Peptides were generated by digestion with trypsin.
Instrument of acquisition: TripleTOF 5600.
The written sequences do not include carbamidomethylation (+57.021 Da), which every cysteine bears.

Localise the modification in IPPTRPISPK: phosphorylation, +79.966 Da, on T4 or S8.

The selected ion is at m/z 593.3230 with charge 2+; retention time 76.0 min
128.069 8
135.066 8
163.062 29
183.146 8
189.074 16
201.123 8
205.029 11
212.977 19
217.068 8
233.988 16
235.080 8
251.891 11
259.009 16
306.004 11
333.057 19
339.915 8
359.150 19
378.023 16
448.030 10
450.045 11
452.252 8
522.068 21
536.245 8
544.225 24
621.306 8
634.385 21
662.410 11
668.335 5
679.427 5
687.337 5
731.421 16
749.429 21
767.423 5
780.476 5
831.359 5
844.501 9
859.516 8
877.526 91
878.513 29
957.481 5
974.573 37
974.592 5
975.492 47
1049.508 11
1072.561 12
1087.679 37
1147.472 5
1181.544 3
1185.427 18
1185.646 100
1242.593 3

S8 bears the modification, and the peptide is IPPTRPIS(ph)PK. The signal assigned to y5 at 621.306 and b6 at 662.410 is compatible with S8 and not with T4.

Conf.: firm, 98%
Peak labels: 183.146 = a2; 621.306 = y5; 662.410 = b6; 679.427 = y6-H3PO4; 780.476 = y7-H3PO4; 844.501 = b8-H3PO4; 877.526 = y8-H3PO4; 957.481 = y8-H2O; 974.573 = y9-H3PO4; 975.492 = y8; 1072.561 = y9; 1185.646 = prec